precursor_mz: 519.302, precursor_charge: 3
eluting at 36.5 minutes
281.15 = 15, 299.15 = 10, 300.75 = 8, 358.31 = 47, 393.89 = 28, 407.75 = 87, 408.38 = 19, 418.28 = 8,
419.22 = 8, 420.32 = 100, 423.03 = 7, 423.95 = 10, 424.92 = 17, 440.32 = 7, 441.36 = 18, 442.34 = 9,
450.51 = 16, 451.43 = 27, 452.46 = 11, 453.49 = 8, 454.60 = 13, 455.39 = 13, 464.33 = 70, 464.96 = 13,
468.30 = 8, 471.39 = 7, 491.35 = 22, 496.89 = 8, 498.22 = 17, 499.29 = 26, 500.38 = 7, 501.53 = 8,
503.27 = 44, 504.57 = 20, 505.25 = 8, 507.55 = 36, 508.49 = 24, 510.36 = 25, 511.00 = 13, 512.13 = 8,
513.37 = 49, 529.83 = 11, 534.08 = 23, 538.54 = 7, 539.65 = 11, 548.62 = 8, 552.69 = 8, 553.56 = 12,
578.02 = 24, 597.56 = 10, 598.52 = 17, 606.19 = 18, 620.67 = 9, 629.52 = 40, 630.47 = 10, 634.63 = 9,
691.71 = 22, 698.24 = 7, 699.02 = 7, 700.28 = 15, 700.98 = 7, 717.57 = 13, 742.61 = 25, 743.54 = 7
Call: (+304.21)-HASDVLLNLNR (0.99)
PTMs: a TMTpro tag on the N-terminus
Bond coverage: 6 of 10
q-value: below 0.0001
Protein match: B-cell lymphoma 6 protein (BCL6, P41182)
Species: Homo sapiens
Precursor neutral mass: 1554.884 Da
Order not shown by the fragments: H1-D4, L7-N8
Interpreted peaks:
629.52	y5
742.61	y6
358.31	b4 2+
407.75	b5 2+
464.33	b6 2+
578.02	b8 2+
634.63	b9 2+
691.71	b10 2+
630.47	y5 M+1
743.54	y6 M+1

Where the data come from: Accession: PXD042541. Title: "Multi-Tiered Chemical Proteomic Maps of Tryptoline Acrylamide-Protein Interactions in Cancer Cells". In terms of species, the sample is from Homo sapiens. Recorded for this sample: strain: Ramos; material: cells. Protease for the digest: trypsin. Precursor fragmentation: CID. Fragment masses are of low resolution, good to about 0.5 m/z.